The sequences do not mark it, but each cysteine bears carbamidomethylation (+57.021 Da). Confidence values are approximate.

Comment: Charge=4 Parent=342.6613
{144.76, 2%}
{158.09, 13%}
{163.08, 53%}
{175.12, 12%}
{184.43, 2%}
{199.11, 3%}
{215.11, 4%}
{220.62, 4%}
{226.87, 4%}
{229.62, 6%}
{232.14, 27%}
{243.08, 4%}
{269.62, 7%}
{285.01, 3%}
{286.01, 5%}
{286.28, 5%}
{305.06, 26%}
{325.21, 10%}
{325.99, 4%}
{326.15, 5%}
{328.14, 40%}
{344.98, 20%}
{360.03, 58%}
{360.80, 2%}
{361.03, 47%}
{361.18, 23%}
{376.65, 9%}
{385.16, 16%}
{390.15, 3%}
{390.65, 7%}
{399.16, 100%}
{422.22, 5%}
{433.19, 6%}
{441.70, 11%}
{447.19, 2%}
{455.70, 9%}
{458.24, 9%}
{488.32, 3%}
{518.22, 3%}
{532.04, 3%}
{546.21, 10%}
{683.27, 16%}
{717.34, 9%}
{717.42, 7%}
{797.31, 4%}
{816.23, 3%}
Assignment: DRNCHNLPEGR
Confidence: 99%
Mods: only the fixed ones | Theoretical neutral mass: 1366.6160 Da | Error: +0.0 ppm | Intensity explained: 40% | Bond coverage: 7 of 10 | Species: Mus musculus | Neutral mass: 1366.616 Da
Ion assignments: y1-NH3 (158.09), y1 (175.12), y2-NH3 (215.11), y4-H2O 2+ (220.62), y4 2+ (229.62), y2 (232.14), y3 (361.18), b6-H2O 2+ (390.15), b6-NH3 2+ (390.65), b6 2+ (399.16), b7 2+ (455.70), y4 (458.24), a4 (518.22), b4 (546.21), b5 (683.27), b6 (797.31)

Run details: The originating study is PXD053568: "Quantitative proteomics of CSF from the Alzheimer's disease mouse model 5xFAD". The material is from Mus musculus. Sample details: material: cerebrospinal fluid. Protein digestion was performed with trypsin. For these measurements the instrument was Q Exactive HF and fragmentation was done by HCD.